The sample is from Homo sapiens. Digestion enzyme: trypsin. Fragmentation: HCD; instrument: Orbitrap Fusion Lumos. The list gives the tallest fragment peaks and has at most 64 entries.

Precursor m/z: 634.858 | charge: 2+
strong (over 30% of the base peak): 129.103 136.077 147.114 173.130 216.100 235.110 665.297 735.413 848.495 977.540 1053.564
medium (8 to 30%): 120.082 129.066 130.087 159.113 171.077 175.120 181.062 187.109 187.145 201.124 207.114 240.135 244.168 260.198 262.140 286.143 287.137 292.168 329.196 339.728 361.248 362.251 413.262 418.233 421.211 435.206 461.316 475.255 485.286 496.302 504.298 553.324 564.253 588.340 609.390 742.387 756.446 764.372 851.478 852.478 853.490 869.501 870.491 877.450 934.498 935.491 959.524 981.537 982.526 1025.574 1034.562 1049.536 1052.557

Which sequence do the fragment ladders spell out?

The precursor at m/z 634.858, charge 2+, has a neutral mass of 1267.701 Da.

y series (read from the C-terminus; start 19.018, water plus a proton):
y1 147.114: +128.096 = K
y2 262.140: +115.026 = D
y? 418.233: +156.093 = a gap (could be R, or G + V, in either order)
y? 475.255: +57.022 = G
y? 588.340: +113.085 = L/I
y? 735.413: +147.073 = F
y? 848.495: +113.082 = L/I
y? 977.540: +129.045 = maybe E
Taking the last y ion from MH+ leaves 291.17 = a gap (could be K + Y, in either order)

Stepping through the b ions from the N-terminus, beginning from a proton (1.007):
b2 292.168: +291.161 = a gap (could be K + Y, in either order)
b3 421.211: +129.043 = maybe E
b? 851.478: +430.267 = an unread stretch

That gives [gap 291.161][gap 129.043]LFLG[gap 156.093]DK; these steps do not settle the rest. L is written for L/I.

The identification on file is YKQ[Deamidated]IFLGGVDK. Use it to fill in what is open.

291.161 Da is YK, whose residues add up to 291.158.
129.043 Da is Q[Deamidated], whose residues add up to 129.043.
156.093 Da is GV, whose residues add up to 156.090.
Peptide mass: 1267.681 Da (calculated).

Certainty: fairly confident, 90%
Explained peaks: 147.11 y1 | 262.14 y2 | 418.23 y4 | 475.26 y5 | 588.34 y6 | 735.41 y7 | 848.50 y8 | 977.54 y9 | 553.32 y10++ | 292.17 b2 | 421.21 b3 | 851.48 b7 | 129.10 y1-H2O | 130.09 y1-NH3 | 959.52 y9-H2O | 120.08 imm. F | 136.08 imm. Y